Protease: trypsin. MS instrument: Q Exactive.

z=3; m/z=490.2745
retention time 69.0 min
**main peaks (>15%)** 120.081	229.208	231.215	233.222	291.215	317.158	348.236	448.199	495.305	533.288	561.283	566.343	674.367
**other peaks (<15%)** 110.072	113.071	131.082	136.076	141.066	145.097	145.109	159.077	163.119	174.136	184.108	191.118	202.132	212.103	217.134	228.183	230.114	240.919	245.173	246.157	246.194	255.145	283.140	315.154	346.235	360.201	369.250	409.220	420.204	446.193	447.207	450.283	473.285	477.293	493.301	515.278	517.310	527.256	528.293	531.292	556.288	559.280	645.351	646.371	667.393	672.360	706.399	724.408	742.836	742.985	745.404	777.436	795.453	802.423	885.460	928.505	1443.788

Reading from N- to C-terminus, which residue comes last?
K, that is, lysine.

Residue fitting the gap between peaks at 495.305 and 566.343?
Observed difference: 71.038. Matching residue: alanine (A). Residue mass: 71.037.

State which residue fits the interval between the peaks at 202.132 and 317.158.
The peaks are 115.026 apart, matching aspartate (D) with residue mass 115.027.

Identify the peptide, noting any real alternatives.
(+144.10)-GDMLLAGTAFGK(+144.10) [very strong]

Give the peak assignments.
120.081 F immonium | 131.082 int(GT-CO) | 141.066 int(GT-H2O) | 145.109 whole tag | 159.077 int(GT) | 174.136 a1 | 202.132 b1 | 212.103 int(AGT-H2O) | 230.114 int(AGT) | 291.215 y1 | 317.158 b2 | 348.236 y2 | 420.204 a3 | 448.199 b3 | 477.293 y3-H2O | 495.305 y3 | 533.288 a4 | 561.283 b4 | 566.343 y4 | 646.371 a5 | 667.393 y5 | 674.367 b5 | 706.399 y6-H2O | 724.408 y6 | 745.404 b6 | 777.436 y7-H2O | 795.453 y7 | 802.423 b7 | 885.460 b8-H2O

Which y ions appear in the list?
y1, y2, y3, y4, y5, y6 and y7.

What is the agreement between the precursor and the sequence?
Calculated m/z 490.2739 implies an error of +1.2 ppm.

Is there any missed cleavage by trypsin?
None were missed.

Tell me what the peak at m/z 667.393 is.
m/z 667.393 is y5: the last 5 residues (TAFGK), charge 1+.